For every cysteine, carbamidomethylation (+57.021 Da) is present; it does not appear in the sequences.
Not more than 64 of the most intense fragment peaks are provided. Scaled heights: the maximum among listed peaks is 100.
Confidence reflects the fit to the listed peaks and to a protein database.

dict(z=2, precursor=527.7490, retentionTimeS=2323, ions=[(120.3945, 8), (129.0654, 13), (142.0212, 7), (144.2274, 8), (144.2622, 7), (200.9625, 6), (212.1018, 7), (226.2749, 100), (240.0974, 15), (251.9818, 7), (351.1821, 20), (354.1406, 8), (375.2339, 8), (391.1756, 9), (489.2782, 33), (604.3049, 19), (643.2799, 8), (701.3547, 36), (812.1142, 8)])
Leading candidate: (pyro)-QQNPDGGSLR [0.99]
Modified residues: cyclisation to pyroglutamate on the N-terminus | Calculated monoisotopic mass: 1053.4839 Da | Intensity explained: 45% | Bond coverage: 5 of 9 | From protein: ABC transporter domain-containing protein (CHLRE_07g335400v5, A8JCJ9) | Order not shown by the fragments: Q1-Q2, S8-R10
Fragment matches: y3 375.2339, y5 489.2782, y6 604.3049, y7 701.3547, y7^2 351.1821, b2 240.0974, b3 354.1406, a2 212.1018

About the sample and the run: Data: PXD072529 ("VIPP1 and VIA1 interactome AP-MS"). Species listed for the study: Synechocystis sp. PCC 6803 and Chlamydomonas reinhardtii. The sample: extract: co-immunoprecipitation eluate, in-gel trypsin digest. Proteolytic enzyme: trypsin. Dissociation method: HCD.